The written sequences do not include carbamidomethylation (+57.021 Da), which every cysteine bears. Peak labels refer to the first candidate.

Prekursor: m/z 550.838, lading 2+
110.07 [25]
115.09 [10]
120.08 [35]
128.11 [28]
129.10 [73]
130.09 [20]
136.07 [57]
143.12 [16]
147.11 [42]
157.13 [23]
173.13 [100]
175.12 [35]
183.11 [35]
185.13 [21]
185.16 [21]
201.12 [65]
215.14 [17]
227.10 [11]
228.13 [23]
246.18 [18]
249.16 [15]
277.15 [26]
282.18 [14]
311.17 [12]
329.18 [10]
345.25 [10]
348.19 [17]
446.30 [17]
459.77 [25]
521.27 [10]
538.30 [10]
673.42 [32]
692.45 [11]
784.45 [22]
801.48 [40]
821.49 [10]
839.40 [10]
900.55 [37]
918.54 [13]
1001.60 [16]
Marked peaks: 147.11: y1 +K; 246.18: y2 +V; 345.25: y3 +V; 446.30: y4 +T; 673.42: y6 +NL; 801.48: y7 +Q; 900.55: y8 +V; 1001.60: y9 +T; 201.12: b2 +VT; 129.10: y1-H2O; 130.09: y1-NH3; 784.45: y7-NH3; 183.11: b2-H2O; 282.18: b3-H2O; 173.13: a2; 215.14: internal-LT; 228.13: internal-VQ; 311.17: internal-TVQ-H2O; 329.18: internal-TVQ
Candidates:
#1 VTVQNLTVVK: 99%
Formula: C49H89N13O15
Monoisotopic mass: 1099.6601 Da
Explained intensity: 58%
Cleavages seen: 8 of 9
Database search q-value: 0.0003
Precursor neutral mass: 1099.661 Da
Order not shown by the fragments: N5-L6

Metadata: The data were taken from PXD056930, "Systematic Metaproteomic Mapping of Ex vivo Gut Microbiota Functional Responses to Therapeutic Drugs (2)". Sample details: organism: human gut metagenome; material: feces (ex vivo cultured gut microbiota). Protein cleavage by trypsin. MS instrument: Orbitrap Exploris 480 | fragmentation: HCD.